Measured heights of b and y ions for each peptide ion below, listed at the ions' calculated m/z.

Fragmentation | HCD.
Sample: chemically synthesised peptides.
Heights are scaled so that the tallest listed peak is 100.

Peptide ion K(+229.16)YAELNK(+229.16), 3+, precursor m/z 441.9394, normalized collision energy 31
peak(296.686, 2.0)[b3^2] peak(302.205, 4.0)[y3^2] peak(361.208, 3.0)[b4^2] peak(376.276, 47.0)[y1] peak(402.245, 2.0)[y5^2]
peak(490.319, 100.0)[y2] peak(521.328, 63.0)[b2] peak(592.366, 46.0)[b3] peak(603.403, 33.0)[y3] peak(721.408, 70.0)[b4]
peak(732.445, 11.0)[y4] peak(834.492, 2.0)[b5]

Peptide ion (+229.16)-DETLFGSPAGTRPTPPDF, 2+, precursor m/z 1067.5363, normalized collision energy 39
peak(166.086, 2.0)[y1] peak(281.113, 6.0)[y2] peak(345.197, 100.0)[b1] peak(378.166, 32.0)[y3] peak(474.240, 70.0)[b2]
peak(475.219, 97.0)[y4] peak(575.287, 75.0)[b3] peak(673.319, 4.0)[y6] peak(688.371, 50.0)[b4] peak(731.380, 5.0)[b12^2]
peak(830.431, 3.0)[b14^2] peak(835.440, 20.0)[b5] peak(892.461, 19.0)[b6] peak(930.468, 2.0)[y8] peak(979.493, 21.0)[b7]
peak(984.997, 10.0)[b17^2] peak(987.489, 3.0)[y9] peak(1058.526, 4.0)[y10] peak(1147.583, 5.0)[b9] peak(1155.579, 10.0)[y11]
peak(1204.605, 3.0)[b10] peak(1242.611, 5.0)[y12] peak(1299.633, 13.0)[y13] peak(1305.652, 2.0)[b11] peak(1446.701, 8.0)[y14]
peak(1559.785, 3.0)[y15] peak(1660.833, 3.0)[y16] peak(1789.875, 3.0)[y17]

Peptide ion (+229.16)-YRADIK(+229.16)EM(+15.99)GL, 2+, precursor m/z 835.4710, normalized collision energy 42
peak(189.123, 1.9)[y2] peak(393.234, 13.0)[b1] peak(549.335, 20.4)[b2] peak(603.374, 33.3)[b6^2] peak(620.372, 9.3)[b3]
peak(667.895, 35.2)[b7^2] peak(735.399, 100.0)[b4] peak(822.459, 3.7)[y5] peak(848.483, 14.8)[b5]